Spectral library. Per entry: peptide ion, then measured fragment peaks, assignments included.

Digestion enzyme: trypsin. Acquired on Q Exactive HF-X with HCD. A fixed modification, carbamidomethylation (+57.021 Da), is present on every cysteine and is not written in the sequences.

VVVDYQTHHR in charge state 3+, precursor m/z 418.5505
(101.07, 6) = imm Q
(102.05, 3)
(110.07, 22) = imm H
(112.09, 7) = imm R-NH3
(113.07, 4)
(115.09, 6)
(116.07, 3)
(120.08, 21)
(129.07, 6)
(129.10, 41)
(130.09, 12)
(130.10, 2)
(131.08, 2)
(133.04, 3)
(136.08, 29) = imm Y
(143.12, 3)
(147.11, 19)
(149.02, 7)
(158.09, 12) = y1-NH3
(159.08, 3)
(169.10, 5)
(169.13, 3)
(171.11, 3)
(171.15, 42) = a2
(173.13, 5)
(175.12, 100) = y1
(183.15, 6)
(187.11, 5) = internal VD-CO
(197.13, 7)
(199.14, 8) = b2
(201.12, 3)
(204.13, 4)
(214.15, 3)
(215.10, 4) = internal VD
(216.80, 17)
(223.15, 3)
(226.12, 3)
(233.16, 4)
(234.14, 6)
(237.12, 5)
(251.10, 6)
(258.14, 3)
(265.12, 3)
(272.17, 2)
(290.14, 28)
(303.18, 3)
(304.16, 3)
(304.99, 3)
(312.18, 9) = y2
(322.19, 5)
(331.16, 6) = y5-NH3++
(335.15, 8)
(339.17, 3)
(353.66, 4)
(375.17, 4)
(384.15, 5)
(395.19, 3)
(400.22, 3)
(400.99, 3)
(401.17, 19)
(401.23, 3)
(402.16, 11)
(408.72, 4)
(409.20, 3)
(421.21, 13) = y6++
(448.75, 3)
(449.23, 7) = y3
(458.27, 3)
(478.72, 12) = y7++
(514.26, 3)
(528.26, 12) = y8++
(550.28, 11) = y4
(577.28, 3)
(608.55, 3)
(624.26, 7)
(634.34, 3)
(678.34, 6) = y5
(738.34, 3)
(816.65, 3)
(833.36, 3)
(841.40, 5) = y6
(899.57, 3)
(956.43, 9) = y7
Certainty: 99%

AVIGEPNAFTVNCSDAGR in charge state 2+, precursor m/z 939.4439
(129.10, 5)
(136.08, 22)
(143.12, 13) = a2
(145.10, 42)
(156.51, 4)
(159.08, 5)
(171.11, 24) = b2
(175.12, 10) = y1
(181.06, 7)
(185.09, 15)
(187.07, 13)
(199.18, 58)
(199.20, 4)
(201.12, 5)
(202.12, 10)
(212.10, 14)
(216.10, 34)
(227.18, 22)
(232.14, 6) = y2
(258.11, 8)
(283.14, 16) = internal PNA
(284.20, 6) = b3
(298.18, 6)
(300.16, 18) = internal IGE
(303.18, 13) = y3
(305.00, 5)
(311.17, 5)
(314.21, 5)
(315.17, 11) = internal TVN
(327.13, 4)
(329.19, 12)
(339.17, 6)
(341.22, 10) = b4
(357.18, 12)
(370.17, 10)
(371.19, 8)
(379.13, 6)
(383.16, 5)
(388.18, 12)
(402.21, 8)
(403.20, 12)
(424.26, 4)
(430.21, 8) = internal PNAF
(442.27, 10) = a5
(454.19, 8)
(470.26, 5) = b5
(472.22, 6)
(500.21, 7)
(501.20, 5)
(518.23, 4)
(523.21, 8)
(525.23, 11)
(546.22, 13)
(566.26, 5)
(573.32, 15)
(574.31, 6)
(594.26, 6)
(595.26, 8)
(613.27, 5)
(615.24, 10)
(616.25, 11)
(618.26, 7)
(654.32, 4)
(663.28, 6)
(664.28, 7)
(665.26, 10) = y6
(686.28, 8)
(687.28, 11)
(696.30, 5) = y13-NH3++
(704.82, 36) = y13++
(758.31, 9)
(760.36, 4)
(779.31, 28) = y7
(813.42, 7)
(850.34, 5)
(862.97, 5)
(868.11, 5)
(878.38, 15) = y8
(921.39, 8)
(970.51, 6)
(971.00, 6)
(979.43, 33) = y9
(983.49, 4) = b10-NH3
(1011.18, 5)
(1056.52, 4)
(1126.50, 28) = y10
(1197.55, 17)
(1198.52, 6)
(1250.59, 4)
(1311.57, 7) = y12
(1350.66, 5)
(1383.20, 6)
(1384.18, 5)
(1403.18, 4)
(1408.63, 100) = y13
(1415.68, 5)
(1444.18, 5)
(1568.77, 5)
(1572.77, 4)
(1594.69, 17) = y15
Certainty: 99%

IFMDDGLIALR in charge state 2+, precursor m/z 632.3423
(98.29, 4)
(101.07, 5)
(102.06, 11)
(104.05, 12) = imm M
(110.07, 7)
(120.08, 100) = imm F
(120.09, 5)
(129.07, 4)
(129.10, 32)
(130.09, 6)
(136.08, 19)
(143.12, 5)
(147.11, 7)
(157.13, 3)
(159.09, 8)
(169.13, 7)
(171.15, 8)
(173.13, 4)
(175.12, 24) = y1
(183.15, 6)
(185.17, 5)
(197.13, 7)
(199.14, 8)
(199.18, 14) = internal LI-CO
(201.12, 7)
(203.12, 13)
(211.14, 5)
(215.14, 4)
(217.14, 4)
(227.18, 9) = internal LI
(228.17, 7)
(233.16, 86) = a2
(244.17, 4)
(251.12, 12)
(256.17, 7)
(261.16, 41) = b2
(288.20, 6) = y2
(304.99, 11)
(327.24, 5)
(342.21, 4) = y3-NH3
(349.69, 4)
(359.24, 14) = y3
(413.22, 6)
(428.22, 4)
(445.22, 18)
(472.33, 12) = y4
(517.28, 4)
(519.26, 5)
(642.43, 35) = y6
(727.91, 4)
(757.45, 32) = y7
(825.44, 10)
(872.48, 56) = y8
(1003.52, 83) = y9
(1036.51, 7)
(1150.59, 17) = y10
(1151.58, 13)
Certainty: 99%

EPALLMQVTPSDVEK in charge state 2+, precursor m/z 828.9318
(120.08, 14)
(129.10, 16) = y1-H2O
(130.09, 8) = y1-NH3
(136.08, 38)
(147.11, 13) = y1
(157.13, 6)
(159.09, 10)
(169.10, 7)
(175.12, 10)
(183.11, 5)
(187.07, 8)
(193.10, 44)
(199.07, 4)
(199.11, 8) = a2
(199.18, 45)
(201.12, 5)
(214.12, 7)
(216.10, 13)
(221.09, 23)
(226.08, 11)
(227.18, 25)
(228.13, 10)
(240.13, 5)
(244.09, 27)
(244.17, 10)
(247.14, 5)
(252.13, 13)
(258.14, 7) = y2-H2O
(262.14, 5)
(282.18, 7) = internal PAL
(298.14, 7) = b3
(300.12, 4)
(304.98, 7)
(341.18, 5)
(341.22, 24)
(343.16, 5)
(350.14, 5)
(357.17, 10)
(365.22, 34)
(371.19, 4)
(375.22, 6) = y3
(393.21, 38) = b4-H2O
(407.15, 9)
(411.23, 8) = b4
(412.22, 7)
(432.25, 12)
(452.21, 6)
(455.23, 6)
(460.22, 5) = internal MQVT
(470.26, 9)
(506.30, 26) = b5-H2O
(524.31, 7) = b5
(535.34, 7)
(580.16, 6)
(595.31, 15)
(595.82, 20)
(596.34, 5)
(608.31, 12)
(637.34, 6) = b6-H2O
(666.35, 27)
(674.33, 43) = y6
(699.36, 5)
(711.29, 4)
(768.39, 5)
(775.38, 27) = y7
(779.43, 14)
(783.41, 5) = b7
(811.40, 5)
(819.88, 5)
(836.43, 6)
(844.23, 5)
(850.46, 15)
(874.46, 18) = y8
(875.44, 7)
(908.96, 5)
(921.50, 17)
(936.47, 16)
(937.48, 23)
(985.48, 15) = y9-NH3
(992.53, 14)
(1002.51, 16) = y9
(1003.50, 5)
(1036.54, 10)
(1037.53, 5)
(1044.52, 7)
(1093.58, 12)
(1100.49, 5)
(1115.55, 5) = y10-H2O
(1133.55, 36) = y10
(1149.57, 11)
(1150.60, 26) = b11-NH3
(1172.62, 5)
(1190.35, 6)
(1190.64, 100)
(1246.62, 16) = y11
(1306.66, 8)
(1319.69, 7)
(1413.58, 5)
(1416.71, 5)
(1433.73, 22)
Certainty: 99%

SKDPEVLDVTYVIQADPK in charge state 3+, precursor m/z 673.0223
(147.11, 18) = y1
(148.84, 10)
(155.08, 37)
(159.09, 16)
(175.12, 41)
(185.13, 12)
(185.16, 17)
(199.18, 10)
(200.14, 19)
(201.12, 22)
(226.15, 17) = y2-H2O
(227.18, 11)
(229.12, 21)
(237.12, 13)
(242.15, 15)
(244.16, 100) = y2
(254.15, 28)
(261.16, 11)
(267.15, 36)
(288.20, 12)
(304.99, 26)
(328.11, 15)
(367.24, 13)
(428.21, 13) = b4
(430.23, 12) = y4
(441.19, 12) = internal DPEV
(471.77, 11)
(511.07, 11)
(541.26, 12) = y5-NH3
(554.27, 21)
(558.29, 21) = y5
(569.36, 11)
(587.39, 11)
(656.32, 24) = b6
(671.37, 54) = y6
(690.34, 17)
(736.37, 15)
(737.36, 17)
(770.43, 46) = y7
(864.41, 19)
(884.43, 37) = b8
(933.50, 22) = y8
(977.50, 25)
(1034.54, 20) = y9
(1050.54, 30)
(1084.56, 18) = b10
(1776.49, 13)
Certainty: 99%